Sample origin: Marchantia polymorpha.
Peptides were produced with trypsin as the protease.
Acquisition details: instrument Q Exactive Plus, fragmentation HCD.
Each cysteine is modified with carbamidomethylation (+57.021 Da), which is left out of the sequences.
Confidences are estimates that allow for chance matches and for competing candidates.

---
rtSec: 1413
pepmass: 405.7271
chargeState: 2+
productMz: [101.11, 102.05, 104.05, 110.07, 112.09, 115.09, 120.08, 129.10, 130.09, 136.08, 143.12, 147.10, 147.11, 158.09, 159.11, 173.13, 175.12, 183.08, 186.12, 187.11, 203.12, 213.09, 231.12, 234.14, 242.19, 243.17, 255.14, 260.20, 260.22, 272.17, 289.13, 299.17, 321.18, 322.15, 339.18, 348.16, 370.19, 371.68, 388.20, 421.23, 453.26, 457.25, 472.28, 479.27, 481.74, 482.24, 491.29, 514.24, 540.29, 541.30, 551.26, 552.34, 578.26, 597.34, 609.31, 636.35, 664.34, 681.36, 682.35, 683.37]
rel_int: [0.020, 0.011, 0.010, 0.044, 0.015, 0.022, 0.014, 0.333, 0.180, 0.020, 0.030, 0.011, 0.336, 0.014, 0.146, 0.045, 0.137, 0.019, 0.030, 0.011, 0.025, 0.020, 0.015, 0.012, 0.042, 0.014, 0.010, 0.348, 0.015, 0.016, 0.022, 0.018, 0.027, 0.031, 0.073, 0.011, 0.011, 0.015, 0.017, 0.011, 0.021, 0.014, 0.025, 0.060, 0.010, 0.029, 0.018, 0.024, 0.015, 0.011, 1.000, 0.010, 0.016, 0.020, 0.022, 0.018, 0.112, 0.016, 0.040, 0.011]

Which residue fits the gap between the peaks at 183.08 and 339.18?
The residue matching the gap of 156.10 is arginine (R), residue mass 156.10.

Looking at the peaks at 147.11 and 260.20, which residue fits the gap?
Difference 113.09, in line with leucine or isoleucine (L/I) (residue mass 113.08).

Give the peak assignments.
551.26 (b5), 260.20 (y2), 147.11 (y1), 129.10 (y1-H2O), 130.09 (y1-NH3), 664.34 (b6), 339.18 (b3), 242.19 (y2-H2O), 322.15 (b3-NH3), 472.28 (y4), 213.09 (internal-PD), 101.11 (imm. K), 183.08 (b2), 636.35 (a6), 112.09 (imm. R-NH3), 243.17 (y2-NH3)

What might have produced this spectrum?
[Gln->pyro-Glu]-QARPDLK
Conf.: probable
Alternatives: -

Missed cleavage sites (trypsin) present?
Missed sites: 0.

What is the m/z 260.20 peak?
Peak m/z 260.20 -> y2: the last 2 residues (LK), charge 1+.

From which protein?
pyruvate, phosphate dikinase (AXG93_4273s1040, A0A176VEY9), residues 1039 to 1045; it is shared, with other genes numbering 1.

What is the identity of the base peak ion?
m/z 551.26, ion b5, the first 5 residues (QARPD), charge 1+.